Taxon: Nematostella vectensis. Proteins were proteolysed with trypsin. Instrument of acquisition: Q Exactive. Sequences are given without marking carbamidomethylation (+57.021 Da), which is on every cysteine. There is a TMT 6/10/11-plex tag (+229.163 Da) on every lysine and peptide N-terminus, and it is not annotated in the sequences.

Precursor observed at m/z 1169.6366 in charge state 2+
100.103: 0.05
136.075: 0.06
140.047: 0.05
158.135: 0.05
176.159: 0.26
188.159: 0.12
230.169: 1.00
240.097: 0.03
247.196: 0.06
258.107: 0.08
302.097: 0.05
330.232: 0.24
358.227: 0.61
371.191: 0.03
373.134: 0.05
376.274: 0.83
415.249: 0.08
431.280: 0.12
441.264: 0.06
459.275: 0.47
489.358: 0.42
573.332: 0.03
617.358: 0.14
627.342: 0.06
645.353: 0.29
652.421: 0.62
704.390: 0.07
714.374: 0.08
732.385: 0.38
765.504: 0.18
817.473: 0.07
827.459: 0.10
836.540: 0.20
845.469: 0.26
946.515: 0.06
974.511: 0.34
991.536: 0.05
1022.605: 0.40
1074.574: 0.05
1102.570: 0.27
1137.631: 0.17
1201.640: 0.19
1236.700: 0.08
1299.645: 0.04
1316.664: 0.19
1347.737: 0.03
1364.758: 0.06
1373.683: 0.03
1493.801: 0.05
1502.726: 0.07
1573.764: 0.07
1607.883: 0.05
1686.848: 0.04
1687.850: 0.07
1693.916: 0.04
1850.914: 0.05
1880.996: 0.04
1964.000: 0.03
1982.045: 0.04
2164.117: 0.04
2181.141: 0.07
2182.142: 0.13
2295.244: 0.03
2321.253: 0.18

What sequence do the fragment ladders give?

Precursor m/z 1169.6366, charge 2+, neutral mass 2337.259 Da.

y series (read from the C-terminus; start 19.018, water plus a proton):
y1 376.274: +357.256 = K(+229.16)
y2 489.358: +113.084 = L/I
y3 652.421: +163.063 = Y
y4 765.504: +113.083 = L/I
y5 836.540: +71.036 = A
y 1022.605: +186.065 = a gap consistent with W, or A + D, or E + G
y 1137.631: +115.026 = D
y 1236.700: +99.069 = V
y 1364.758: +128.058 = Q
y 1493.801: +129.043 = E
y 1693.916: +200.115 = a gap consistent with L/I + S, or T + V
The gap from the last y ion to the whole peptide (MH+) is 644.35, which corresponds to a gap (residues unknown)

b-ion ladder, read starting at the N-terminus, from a single proton (1.007):
b1 358.227: +357.220 = Q with the terminal +229.16
b2 459.275: +101.048 = T
b3 645.353: +186.078 = W
b4 732.385: +87.032 = S
b5 845.469: +113.084 = L/I
b6 974.511: +129.042 = E
b7 1102.570: +128.059 = Q
b8 1201.640: +99.070 = V
b9 1316.664: +115.024 = D
b10 1373.683: +57.019 = G
b11 1502.726: +129.043 = E
b12 1573.764: +71.038 = A
b13 1686.848: +113.084 = L/I
From the last b ion up to MH+ less water: 633.41 = a gap (residues unknown)

The peptide that matches is QTWSLEQVDGEAIYLK, with a calculated mass of 2337.262 Da. The masses do not tell L from I, so that choice is not read from the ladders.

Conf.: 99%
What each peak is: imm Y 136.08 | whole tag 230.17 | internal EQ-H2O 240.10 | internal EQ 258.11 | internal DGE 302.10 | a1 330.23 | b1 358.23 | internal LEQ 371.19 | internal DGEA 373.13 | y1 376.27 | a2 431.28 | b2-H2O 441.26 | b2 459.28 | y2 489.36 | a3 617.36 | b3-H2O 627.34 | b3 645.35 | y3 652.42 | a4 704.39 | b4-H2O 714.37 | b4 732.39 | y4 765.50 | a5 817.47 | b5-H2O 827.46 | y5 836.54 | b5 845.47 | a6 946.52 | b6 974.51 | y7 1022.61 | a7 1074.57 | b7 1102.57 | y8 1137.63 | b8 1201.64 | y9 1236.70 | b9-NH3 1299.65 | b9 1316.66 | y10-NH3 1347.74 | y10 1364.76 | b10 1373.68 | y11 1493.80 | b11 1502.73 | b12 1573.76 | b13 1686.85 | y13 1693.92 | y15-NH3 1964.00